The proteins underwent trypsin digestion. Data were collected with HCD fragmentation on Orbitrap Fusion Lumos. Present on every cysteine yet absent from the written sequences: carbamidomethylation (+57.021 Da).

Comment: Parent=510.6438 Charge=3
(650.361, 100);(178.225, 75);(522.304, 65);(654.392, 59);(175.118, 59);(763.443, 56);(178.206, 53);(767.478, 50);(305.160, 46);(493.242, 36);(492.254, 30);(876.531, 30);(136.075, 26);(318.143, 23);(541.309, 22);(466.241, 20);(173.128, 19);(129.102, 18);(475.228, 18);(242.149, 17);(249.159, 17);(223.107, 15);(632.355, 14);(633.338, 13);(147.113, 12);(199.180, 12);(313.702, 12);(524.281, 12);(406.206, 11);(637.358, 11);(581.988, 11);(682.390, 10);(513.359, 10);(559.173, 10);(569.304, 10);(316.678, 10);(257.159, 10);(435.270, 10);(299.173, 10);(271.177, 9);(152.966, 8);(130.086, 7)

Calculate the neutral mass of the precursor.
Neutral mass: 1528.910 Da; formula: (m/z − 1.00728) × 3.

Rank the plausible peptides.
1. LK[GG]NAIIIQSFIR (99%)

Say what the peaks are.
{"y1": 175.12, "y3": 435.27, "y4": 522.30, "y5": 650.36, "y6": 763.44, "y7": 876.53, "b4": 541.31, "b5": 654.39, "b6": 767.48, "y2-NH3": 271.18, "y5-H2O": 632.36, "y5-NH3": 633.34, "y5-H2O(2+)": 316.68, "b4-NH3": 524.28, "int. IQ": 242.15, "int. NAI": 299.17}